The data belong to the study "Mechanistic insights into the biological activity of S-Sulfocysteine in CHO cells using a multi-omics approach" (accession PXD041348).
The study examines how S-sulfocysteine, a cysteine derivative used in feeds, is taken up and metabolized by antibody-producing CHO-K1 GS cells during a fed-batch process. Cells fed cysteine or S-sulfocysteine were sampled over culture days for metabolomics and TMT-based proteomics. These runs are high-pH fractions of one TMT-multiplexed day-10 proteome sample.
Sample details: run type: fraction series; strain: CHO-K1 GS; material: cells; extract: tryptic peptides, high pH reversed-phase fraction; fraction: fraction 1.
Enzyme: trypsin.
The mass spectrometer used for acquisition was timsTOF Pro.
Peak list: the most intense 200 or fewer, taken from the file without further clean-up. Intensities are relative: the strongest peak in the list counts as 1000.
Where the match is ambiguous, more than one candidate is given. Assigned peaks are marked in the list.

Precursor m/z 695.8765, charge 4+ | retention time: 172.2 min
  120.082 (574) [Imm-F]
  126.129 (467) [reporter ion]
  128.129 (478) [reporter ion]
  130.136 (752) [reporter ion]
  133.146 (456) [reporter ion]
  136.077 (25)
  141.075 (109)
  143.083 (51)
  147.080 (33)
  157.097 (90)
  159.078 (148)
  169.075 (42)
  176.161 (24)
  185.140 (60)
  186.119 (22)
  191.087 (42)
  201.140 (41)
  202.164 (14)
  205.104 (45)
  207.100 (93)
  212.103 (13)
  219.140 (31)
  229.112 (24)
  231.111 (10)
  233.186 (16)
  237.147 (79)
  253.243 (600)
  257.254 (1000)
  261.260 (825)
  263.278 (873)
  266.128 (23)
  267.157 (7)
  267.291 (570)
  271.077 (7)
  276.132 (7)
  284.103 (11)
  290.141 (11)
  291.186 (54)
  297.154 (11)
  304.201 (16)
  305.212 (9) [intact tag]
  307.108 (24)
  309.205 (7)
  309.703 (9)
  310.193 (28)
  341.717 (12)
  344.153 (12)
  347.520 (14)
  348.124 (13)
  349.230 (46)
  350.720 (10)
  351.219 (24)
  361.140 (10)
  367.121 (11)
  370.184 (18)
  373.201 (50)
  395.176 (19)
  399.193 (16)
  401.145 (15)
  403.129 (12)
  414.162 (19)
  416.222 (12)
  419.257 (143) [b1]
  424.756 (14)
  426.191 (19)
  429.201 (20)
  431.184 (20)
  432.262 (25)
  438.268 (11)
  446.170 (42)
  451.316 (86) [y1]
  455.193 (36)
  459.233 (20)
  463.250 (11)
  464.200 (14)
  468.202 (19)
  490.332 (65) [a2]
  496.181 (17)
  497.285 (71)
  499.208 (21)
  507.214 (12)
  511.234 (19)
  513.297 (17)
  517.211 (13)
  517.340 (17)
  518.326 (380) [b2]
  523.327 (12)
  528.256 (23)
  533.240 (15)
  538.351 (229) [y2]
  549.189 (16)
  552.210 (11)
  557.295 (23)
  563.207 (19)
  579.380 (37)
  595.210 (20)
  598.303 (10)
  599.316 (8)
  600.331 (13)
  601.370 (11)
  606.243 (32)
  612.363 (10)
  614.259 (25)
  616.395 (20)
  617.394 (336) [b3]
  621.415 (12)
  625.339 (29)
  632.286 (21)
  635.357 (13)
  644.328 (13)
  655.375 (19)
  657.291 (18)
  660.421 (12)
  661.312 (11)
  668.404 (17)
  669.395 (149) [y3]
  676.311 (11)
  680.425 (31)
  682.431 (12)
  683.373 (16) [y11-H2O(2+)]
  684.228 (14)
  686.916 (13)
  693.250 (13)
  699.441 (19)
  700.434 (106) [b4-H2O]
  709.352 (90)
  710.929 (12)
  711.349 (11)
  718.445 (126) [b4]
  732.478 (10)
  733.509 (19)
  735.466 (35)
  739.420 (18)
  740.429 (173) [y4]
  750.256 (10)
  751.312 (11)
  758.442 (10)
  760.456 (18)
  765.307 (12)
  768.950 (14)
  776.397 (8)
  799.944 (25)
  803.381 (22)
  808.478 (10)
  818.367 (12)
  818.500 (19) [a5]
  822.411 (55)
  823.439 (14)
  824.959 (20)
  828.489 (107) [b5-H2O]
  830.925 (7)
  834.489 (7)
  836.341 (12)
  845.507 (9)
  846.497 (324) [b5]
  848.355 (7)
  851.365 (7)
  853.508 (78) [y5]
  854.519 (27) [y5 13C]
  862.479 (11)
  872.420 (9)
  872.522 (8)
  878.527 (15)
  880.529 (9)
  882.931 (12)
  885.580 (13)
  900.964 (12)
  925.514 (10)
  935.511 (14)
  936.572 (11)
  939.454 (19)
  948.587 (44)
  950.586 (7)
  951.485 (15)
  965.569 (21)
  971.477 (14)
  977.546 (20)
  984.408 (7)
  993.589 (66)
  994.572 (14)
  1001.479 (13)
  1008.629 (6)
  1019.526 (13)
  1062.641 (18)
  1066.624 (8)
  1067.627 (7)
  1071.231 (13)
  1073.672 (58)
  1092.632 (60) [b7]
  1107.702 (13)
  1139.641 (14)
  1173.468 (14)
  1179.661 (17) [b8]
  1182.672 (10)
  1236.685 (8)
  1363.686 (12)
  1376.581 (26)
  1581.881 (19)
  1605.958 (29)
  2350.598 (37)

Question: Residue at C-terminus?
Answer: Lysine, K.

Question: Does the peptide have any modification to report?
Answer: Yes; a TMTpro tag on the N-terminus and a TMTpro tag on K21.

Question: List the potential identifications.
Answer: (tmtpro)-NVVTQFVSSMSASADVLAMSK(tmtpro) [0.99]